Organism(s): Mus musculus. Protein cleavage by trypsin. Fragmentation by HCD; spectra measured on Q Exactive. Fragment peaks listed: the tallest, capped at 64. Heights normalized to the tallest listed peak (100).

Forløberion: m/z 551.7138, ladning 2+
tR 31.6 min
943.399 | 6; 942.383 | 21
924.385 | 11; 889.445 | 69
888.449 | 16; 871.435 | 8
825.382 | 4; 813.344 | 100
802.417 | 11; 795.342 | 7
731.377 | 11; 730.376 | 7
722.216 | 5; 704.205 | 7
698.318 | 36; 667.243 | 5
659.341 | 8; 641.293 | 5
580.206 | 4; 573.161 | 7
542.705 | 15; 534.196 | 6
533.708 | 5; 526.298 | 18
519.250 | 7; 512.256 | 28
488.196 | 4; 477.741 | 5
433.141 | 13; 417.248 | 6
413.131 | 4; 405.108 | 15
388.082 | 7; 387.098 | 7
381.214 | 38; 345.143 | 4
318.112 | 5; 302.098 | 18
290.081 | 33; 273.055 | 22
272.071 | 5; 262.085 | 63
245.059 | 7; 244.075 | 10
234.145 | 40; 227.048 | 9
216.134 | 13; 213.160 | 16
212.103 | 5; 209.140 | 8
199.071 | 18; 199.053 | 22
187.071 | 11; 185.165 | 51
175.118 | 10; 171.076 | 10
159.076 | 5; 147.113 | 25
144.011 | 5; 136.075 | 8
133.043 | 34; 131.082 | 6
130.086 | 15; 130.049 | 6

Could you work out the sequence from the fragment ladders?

The uncharged mass of the precursor at m/z 551.7138 (2+) is 1101.413 Da.

y ladder (C-terminus first), start = water + proton (19.018):
y1 147.113: +128.095 = K
y2 234.145: +87.032 = S
y3 381.214: +147.069 = F
y4 512.256: +131.042 = M
y5 641.293: +129.037 = E
y6 698.318: +57.025 = G
y7 813.344: +115.026 = D
y8 942.383: +129.039 = E
The gap from the last y ion to the whole peptide (MH+) is 160.04, which corresponds to C(+57.02)

In the b series, reading runs from the N-terminus and begins at a proton (1.007):
b2 290.081: +289.074 = perhaps C(+57.02) + E (order unknown)
b3 405.108: +115.027 = D
b? 722.216: +317.108 = perhaps M + W (order unknown)
Subtracting water and the last b ion from MH+: 362.19 = an unread stretch

Result: C(cam)EDGEMFSK, 1101.411 Da (calculated).

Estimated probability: 99%
Peak identities: 130.086 is y1-NH3+, 133.043 is a1+, 147.113 is y1+, 159.076 is int. GE-CO, 187.071 is int. GE, 216.134 is y2-H2O+, 234.145 is y2+, 262.085 is a2+, 272.071 is b2-H2O+, 290.081 is b2+, 302.098 is int. EDG, 318.112 is int. GEM, 381.214 is y3+, 387.098 is b3-H2O+, 405.108 is b3+, 433.141 is int. DGEM, 512.256 is y4+, 542.705 is precursor-H2O++, 573.161 is b5-H2O+, 641.293 is y5+, 698.318 is y6+, 704.205 is b6-H2O+, 722.216 is b6+, 813.344 is y7+, 924.385 is y8-H2O+, 942.383 is y8+